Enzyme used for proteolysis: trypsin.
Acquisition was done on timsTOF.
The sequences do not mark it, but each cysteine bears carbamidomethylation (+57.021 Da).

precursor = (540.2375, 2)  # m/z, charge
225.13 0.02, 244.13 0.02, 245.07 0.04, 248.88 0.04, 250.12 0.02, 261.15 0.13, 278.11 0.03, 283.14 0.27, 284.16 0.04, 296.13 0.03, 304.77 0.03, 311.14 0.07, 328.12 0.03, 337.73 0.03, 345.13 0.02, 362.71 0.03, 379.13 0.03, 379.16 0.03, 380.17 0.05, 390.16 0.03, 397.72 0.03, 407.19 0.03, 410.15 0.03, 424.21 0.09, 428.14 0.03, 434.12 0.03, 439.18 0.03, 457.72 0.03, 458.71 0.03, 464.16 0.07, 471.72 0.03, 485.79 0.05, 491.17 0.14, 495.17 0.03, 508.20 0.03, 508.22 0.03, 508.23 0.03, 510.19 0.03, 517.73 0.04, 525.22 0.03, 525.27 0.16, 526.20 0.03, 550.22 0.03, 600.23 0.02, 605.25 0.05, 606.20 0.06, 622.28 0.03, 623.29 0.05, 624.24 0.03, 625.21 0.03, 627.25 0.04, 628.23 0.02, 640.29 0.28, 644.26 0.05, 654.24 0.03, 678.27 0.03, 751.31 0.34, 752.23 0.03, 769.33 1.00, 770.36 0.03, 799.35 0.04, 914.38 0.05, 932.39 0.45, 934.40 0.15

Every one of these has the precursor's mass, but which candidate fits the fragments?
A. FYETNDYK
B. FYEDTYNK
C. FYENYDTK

FYEDTYNK, labeled B. Count of matched b and y ions: 4 for A, 7 for B and 4 for C.

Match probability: 0.99
Fragment matches:
| m/z | ion |
|---|---|
| 244.13 | y2-17 |
| 261.15 | y2 |
| 278.11 | int(YN) |
| 283.14 | a2 |
| 311.14 | b2 |
| 379.16 | int(TYN) |
| 407.19 | y3-17 |
| 424.21 | y3 |
| 508.23 | y4-17 |
| 525.27 | y4 |
| 622.28 | y5-18 |
| 640.29 | y5 |
| 751.31 | y6-18 |
| 769.33 | y6 |
| 914.38 | y7-18 |
| 932.39 | y7 |